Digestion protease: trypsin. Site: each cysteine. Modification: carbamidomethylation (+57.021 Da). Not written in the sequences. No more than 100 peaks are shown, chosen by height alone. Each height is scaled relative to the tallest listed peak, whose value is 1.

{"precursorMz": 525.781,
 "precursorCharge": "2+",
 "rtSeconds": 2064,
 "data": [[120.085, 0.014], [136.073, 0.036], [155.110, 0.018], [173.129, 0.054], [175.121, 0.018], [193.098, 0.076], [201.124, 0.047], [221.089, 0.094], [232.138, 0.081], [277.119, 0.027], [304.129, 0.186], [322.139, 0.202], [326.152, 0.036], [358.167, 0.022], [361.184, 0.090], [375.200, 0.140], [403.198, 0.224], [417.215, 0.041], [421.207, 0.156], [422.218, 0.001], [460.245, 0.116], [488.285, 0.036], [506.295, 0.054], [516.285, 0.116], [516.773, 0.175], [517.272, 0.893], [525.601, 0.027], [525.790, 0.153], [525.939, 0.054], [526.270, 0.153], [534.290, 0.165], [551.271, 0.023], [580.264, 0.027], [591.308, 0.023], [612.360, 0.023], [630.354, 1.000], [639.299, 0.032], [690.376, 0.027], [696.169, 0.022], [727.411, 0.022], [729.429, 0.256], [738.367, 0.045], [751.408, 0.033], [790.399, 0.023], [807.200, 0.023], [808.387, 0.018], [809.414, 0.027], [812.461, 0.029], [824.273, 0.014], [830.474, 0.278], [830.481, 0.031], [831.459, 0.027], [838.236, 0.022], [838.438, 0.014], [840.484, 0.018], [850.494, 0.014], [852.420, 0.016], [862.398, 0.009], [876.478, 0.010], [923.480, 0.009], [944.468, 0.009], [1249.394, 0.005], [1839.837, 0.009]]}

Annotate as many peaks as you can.
136.073 imm Y, 173.129 internal TV-CO, 175.121 y1, 193.098 a2, 201.124 internal TV, 221.089 b2, 232.138 y2, 304.129 b3-H2O, 322.139 b3, 361.184 y3, 403.198 b4-H2O, 421.207 b4, 422.218 b4 M+1, 460.245 y4, 506.295 a5, 516.285 b5-H2O, 516.773 parent-H2O++, 517.272 y5, 534.290 b5, 591.308 b6, 612.360 y6-H2O, 630.354 y6, 690.376 b7, 729.429 y7, 812.461 y8-H2O, 830.474 y8

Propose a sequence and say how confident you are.
GYTVLGVEGR 0.99

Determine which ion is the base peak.
m/z 630.354 is y6: the last 6 residues (LGVEGR), charge 1+.

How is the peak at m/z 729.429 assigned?
Assignment for m/z 729.429: y7, i.e. the last 7 residues (VLGVEGR), charge 1+.

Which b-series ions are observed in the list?
b2, b3, b4, b5, b6 and b7.

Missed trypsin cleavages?
Zero.